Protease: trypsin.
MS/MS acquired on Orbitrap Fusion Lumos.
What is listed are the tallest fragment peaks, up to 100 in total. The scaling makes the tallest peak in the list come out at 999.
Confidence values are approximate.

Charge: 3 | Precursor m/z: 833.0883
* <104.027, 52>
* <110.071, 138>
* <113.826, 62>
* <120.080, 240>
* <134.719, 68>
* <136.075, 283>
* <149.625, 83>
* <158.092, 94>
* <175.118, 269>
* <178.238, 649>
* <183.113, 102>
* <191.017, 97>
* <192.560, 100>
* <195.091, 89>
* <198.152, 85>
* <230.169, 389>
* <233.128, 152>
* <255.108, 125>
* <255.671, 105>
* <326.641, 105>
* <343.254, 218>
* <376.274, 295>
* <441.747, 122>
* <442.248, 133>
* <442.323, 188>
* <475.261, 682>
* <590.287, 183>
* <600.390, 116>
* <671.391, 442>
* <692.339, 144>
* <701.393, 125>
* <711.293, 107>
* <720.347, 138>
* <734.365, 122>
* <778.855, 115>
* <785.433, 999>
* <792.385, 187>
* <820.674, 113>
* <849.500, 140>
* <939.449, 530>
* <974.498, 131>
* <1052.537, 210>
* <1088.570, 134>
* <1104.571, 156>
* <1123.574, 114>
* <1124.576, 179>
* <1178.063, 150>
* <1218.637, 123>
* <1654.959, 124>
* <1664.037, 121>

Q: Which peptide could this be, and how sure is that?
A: (tmt)-IVNDNPYGNGTAIFTTN(deam)GATAR
Confidence: 0.99

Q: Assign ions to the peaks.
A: F immonium = 120.080, Y immonium = 136.075, y1-NH3 = 158.092, y1 = 175.118, intact tag = 230.169, b1 = 343.254, b2 = 442.323, y5 = 475.261, y6 = 590.287, b4 = 671.391, b5 = 785.433, y8 = 792.385, y9 = 939.449, y10 = 1052.537, y11 = 1123.574

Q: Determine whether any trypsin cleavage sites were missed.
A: No missed sites.

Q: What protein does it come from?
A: methylmalonate-semialdehyde dehydrogenase (CoA acylating) (ALDH6A1, A0ABI8AAA9), residues 472 to 493.

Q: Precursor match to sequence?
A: With a calculated m/z of 833.0889, the error comes to -0.7 ppm.